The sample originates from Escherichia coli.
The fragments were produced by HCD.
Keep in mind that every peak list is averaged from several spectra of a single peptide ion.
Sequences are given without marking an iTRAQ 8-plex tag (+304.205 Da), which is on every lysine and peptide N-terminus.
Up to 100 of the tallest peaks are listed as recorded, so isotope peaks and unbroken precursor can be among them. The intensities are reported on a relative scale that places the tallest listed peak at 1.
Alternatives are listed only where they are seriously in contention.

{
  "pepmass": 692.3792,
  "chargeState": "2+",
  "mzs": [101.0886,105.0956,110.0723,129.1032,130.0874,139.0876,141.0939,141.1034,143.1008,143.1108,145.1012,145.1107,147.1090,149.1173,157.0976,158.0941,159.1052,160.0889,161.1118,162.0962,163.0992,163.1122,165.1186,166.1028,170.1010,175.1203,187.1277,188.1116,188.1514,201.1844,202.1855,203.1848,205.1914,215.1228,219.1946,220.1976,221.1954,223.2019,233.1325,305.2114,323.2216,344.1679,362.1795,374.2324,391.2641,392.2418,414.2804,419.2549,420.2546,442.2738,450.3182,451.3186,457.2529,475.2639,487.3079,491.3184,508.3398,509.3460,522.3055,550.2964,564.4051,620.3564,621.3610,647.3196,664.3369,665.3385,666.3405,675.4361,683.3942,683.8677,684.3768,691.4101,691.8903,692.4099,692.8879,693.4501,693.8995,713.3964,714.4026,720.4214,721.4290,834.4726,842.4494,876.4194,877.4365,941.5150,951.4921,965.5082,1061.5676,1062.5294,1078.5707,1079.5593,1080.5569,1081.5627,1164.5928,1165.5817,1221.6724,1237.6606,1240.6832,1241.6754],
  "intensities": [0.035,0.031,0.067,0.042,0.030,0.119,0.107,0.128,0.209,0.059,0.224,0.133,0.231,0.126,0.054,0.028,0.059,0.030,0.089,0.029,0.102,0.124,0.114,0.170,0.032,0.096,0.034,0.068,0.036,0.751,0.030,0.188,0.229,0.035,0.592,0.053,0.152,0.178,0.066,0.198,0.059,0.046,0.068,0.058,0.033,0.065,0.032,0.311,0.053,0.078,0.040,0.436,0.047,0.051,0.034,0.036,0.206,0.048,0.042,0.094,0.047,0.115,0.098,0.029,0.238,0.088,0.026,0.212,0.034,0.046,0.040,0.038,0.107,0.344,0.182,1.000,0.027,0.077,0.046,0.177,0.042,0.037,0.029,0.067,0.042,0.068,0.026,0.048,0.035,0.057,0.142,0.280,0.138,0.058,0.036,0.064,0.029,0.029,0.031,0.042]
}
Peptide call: NMNPDGK, 0.99
Modifications: only the fixed ones
Chemical formula: C44[13C]14H98N16[15N]2O18S
Monoisotopic mass: 1382.7438 Da
Intensity explained: 21%
Protein: Large ribosomal subunit assembly factor BipA (bipA, P0DTT0)
Residues: 428-434
Organism: Escherichia coli
Ion assignments: 451.3186 y1; 508.3398 y2; 720.4214 y4; 834.4726 y5; 965.5082 y6; 419.2549 b1; 550.2964 b2; 664.3369 b3; 876.4194 b5; 491.3184 y2-NH3; 647.3196 b3-NH3; 391.2641 a1; 522.3055 a2; 683.8677 precursor-NH3^2; 305.2114 whole tag; 420.2546 b1 13C; 509.3460 y2 13C; 665.3385 b3 13C; 666.3405 b3 13C2; 684.3768 precursor-NH3^2 13C; 721.4290 y4 13C; 877.4365 b5 13C